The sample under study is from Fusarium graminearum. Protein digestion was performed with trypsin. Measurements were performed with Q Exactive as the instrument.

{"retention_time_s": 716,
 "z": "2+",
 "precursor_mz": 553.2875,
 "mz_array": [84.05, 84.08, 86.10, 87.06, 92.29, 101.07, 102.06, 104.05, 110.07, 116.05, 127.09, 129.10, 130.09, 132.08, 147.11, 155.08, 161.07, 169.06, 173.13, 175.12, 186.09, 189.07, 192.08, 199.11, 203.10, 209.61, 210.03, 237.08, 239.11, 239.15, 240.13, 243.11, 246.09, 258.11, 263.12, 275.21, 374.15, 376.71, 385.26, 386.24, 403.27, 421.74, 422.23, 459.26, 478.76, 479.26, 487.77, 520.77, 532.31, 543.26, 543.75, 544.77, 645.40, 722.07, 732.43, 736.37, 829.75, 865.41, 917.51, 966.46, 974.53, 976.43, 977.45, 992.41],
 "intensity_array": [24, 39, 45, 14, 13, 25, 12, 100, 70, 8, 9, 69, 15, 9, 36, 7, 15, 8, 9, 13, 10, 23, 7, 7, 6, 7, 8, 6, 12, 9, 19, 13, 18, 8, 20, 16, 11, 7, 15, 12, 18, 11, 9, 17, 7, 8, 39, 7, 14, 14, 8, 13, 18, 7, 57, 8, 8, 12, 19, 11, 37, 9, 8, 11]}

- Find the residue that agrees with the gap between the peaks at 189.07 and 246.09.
  Observed 57.02, residue mass 57.02, matched to glycine (G).

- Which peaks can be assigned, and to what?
  147.11: y(1) +K | 275.21: y(2) +K | 403.27: y(3) +Q | 532.31: y(4) +E | 645.40: y(5) +L | 732.43: y(6) +S | 917.51: y(8) +GQ | 459.26: y(8)^2+ | 974.53: y(9) +G | 487.77: y(9)^2+ | 189.07: b(2) +MG | 246.09: b(3) +G | 374.15: b(4) +Q | 129.10: y(1)-18 | 130.09: y(1)-17 | 385.26: y(3)-18 | 386.24: y(3)-17 | 421.74: y(7)-18^2+ | 422.23: y(7)-17^2+ | 478.76: y(9)-18^2+ | 479.26: y(9)-17^2+ | 161.07: a(2) | 544.77: prec-17^2+ | 186.09: internal GQ | 243.11: internal GGQ | 258.11: internal EQ | 84.05: E-18 immonium | 84.08: K-17 immonium | 86.10: L/I immonium | 101.07: Q immonium | 102.06: E immonium | 104.05: M immonium

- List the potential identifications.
  - MGGQSLEQKK (prob. 0.99)

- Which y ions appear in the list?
  y1, y2, y3, y4, y5, y6, y8 and y9.

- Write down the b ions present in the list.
  b2, b3 and b4.

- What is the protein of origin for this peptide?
  Obg-like ATPase homolog (FUG_LOCUS477358, A0A4E9EI42, Gibberella zeae), residues 180 to 189.

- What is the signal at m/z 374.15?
  m/z 374.15 is due to b(4), that is, the first 4 residues (MGGQ), charge 1+.